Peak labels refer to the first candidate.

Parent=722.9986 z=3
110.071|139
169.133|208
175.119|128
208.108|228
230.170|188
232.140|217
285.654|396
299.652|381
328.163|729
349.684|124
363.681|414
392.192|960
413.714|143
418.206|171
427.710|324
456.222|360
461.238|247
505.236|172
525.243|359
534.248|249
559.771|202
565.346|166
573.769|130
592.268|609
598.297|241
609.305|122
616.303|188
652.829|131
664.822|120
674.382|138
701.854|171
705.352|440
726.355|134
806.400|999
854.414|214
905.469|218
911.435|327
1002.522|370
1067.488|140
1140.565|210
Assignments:
175.119 → y1 +R
232.140 → y2 +G
418.206 → y4 +GE
505.236 → y5 +S
592.268 → y6 +S
705.352 → y7 +L
806.400 → y8 +T
905.469 → y9 +V
1002.522 → y10 +P
461.238 → b2 +(+229.16)-AC(+57.02)
598.297 → b3 +H
299.652 → b3++
328.163 → b4++ +G
726.355 → b5 +A
363.681 → b5++
392.192 → b6++ +G
854.414 → b7 +A
427.710 → b7++
911.435 → b8 +G
456.222 → b8++
1067.488 → b10-H3PO4
534.248 → b10-H3PO4++
110.071 → H immonium
230.170 → intact tag
Likeliest peptide: (+229.16)-AC(+57.02)HGAGAGSS(+79.97)PVTLSSGEGR
Estimated confidence: 85%
Other possibilities: (+229.16)-AC(+57.02)HGAGAGS(+79.97)SPVTLSSGEGR, probability 15%
Modified residues: a TMT 6/10/11-plex tag on the N-terminus, carbamidomethylation on C2 and phosphorylation on S10
Formula: C81[13C]4H141N27[15N]O34PS
Monoisotopic mass: 2165.9728 Da
Mass error: +0.5 ppm
Residues whose order the peaks leave open: A1-C2, S9-S10, G17-E18

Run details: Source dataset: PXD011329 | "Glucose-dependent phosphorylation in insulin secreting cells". The biological source of the sample is Rattus norvegicus. Conditions of this sample: strain: INS-1E; material: cell lysate; medium: Krebs-Ringer bicarbonate HEPES buffer; extract: TiO2 phosphopeptide-enriched; multiplexed conditions: high glucose 16.7 mM and low glucose 2.5 mM at 5, 30 and 60 min. The digest was prepared with trypsin. Data acquired on LTQ Orbitrap Elite.